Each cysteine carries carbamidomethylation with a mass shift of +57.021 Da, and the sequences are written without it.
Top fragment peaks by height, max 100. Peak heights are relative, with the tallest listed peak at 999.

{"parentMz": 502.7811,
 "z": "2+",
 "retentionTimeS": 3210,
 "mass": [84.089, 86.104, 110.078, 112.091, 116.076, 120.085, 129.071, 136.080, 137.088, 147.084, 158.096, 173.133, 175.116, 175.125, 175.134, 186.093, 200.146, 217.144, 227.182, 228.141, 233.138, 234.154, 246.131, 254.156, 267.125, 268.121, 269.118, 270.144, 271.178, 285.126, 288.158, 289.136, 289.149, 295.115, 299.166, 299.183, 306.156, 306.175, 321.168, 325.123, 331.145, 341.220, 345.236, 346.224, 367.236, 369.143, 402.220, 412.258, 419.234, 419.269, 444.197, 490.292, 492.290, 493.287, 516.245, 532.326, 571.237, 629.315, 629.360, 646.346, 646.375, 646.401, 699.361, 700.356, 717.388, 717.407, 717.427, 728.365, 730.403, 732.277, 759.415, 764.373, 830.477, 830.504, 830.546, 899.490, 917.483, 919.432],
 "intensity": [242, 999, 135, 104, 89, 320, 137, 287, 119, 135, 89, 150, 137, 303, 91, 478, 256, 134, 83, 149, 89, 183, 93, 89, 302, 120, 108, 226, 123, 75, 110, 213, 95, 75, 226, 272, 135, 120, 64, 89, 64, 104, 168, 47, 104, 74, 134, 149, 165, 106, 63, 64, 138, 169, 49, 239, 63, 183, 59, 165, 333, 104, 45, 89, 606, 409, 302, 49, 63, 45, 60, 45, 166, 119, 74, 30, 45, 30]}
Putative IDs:
* SSIANLIMR (about even)
* SSIANIIMR (about even)
Identified fragments for the first candidate:
158.096: y1-NH3
175.116: y1
270.144: b3-H2O
288.158: b3
289.136: y2-NH3
299.166: int. IAN
306.156: y2
341.220: int. NLI
402.220: y3-NH3
412.258: int. IANL
419.234: y3
532.326: y4
629.360: y5-NH3
646.375: y5
700.356: y6-NH3
717.407: y6
830.477: b8
830.504: y7
899.490: y8-H2O

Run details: Sample details: organism: Helicobacter pylori. Enzyme used for proteolysis: trypsin.